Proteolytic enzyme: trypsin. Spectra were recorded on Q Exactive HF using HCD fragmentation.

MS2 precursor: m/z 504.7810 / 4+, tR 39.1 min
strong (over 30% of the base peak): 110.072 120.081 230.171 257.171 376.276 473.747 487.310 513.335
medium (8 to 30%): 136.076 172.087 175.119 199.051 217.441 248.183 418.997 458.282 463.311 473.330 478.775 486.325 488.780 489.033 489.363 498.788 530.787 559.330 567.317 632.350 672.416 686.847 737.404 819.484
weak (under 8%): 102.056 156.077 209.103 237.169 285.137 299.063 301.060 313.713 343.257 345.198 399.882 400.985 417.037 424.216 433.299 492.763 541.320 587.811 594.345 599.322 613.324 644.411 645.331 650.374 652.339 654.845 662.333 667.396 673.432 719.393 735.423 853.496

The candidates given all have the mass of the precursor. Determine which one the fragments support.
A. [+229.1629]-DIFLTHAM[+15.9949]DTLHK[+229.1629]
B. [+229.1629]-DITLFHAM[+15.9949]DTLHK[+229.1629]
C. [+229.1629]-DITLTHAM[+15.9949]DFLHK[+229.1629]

B

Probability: 99%
Ions assigned: 110.072 (imm. H), 376.276 (y1), 120.081 (imm. F), 230.171 (intact tag), 257.171 (y2^2), 513.335 (y2), 672.416 (b4), 559.330 (b3), 819.484 (b5), 488.780 (precursor-CH4SO^4), 498.788 (y7-CH4SO^2), 530.787 (y7^2), 567.317 (y8-CH4SO^2), 458.282 (b2), 478.775 (b6^2), 489.033 (precursor-CH4SO^4+i), 686.847 (b10-H2O^2), 345.198 (b1), 599.322 (y8^2), 541.320 (b3-H2O), 645.331 (b9^2), 313.713 (y3^2), 285.137 (internal-FH), 587.811 (b8^2), 399.882 (y8^3), 209.103 (internal-HA)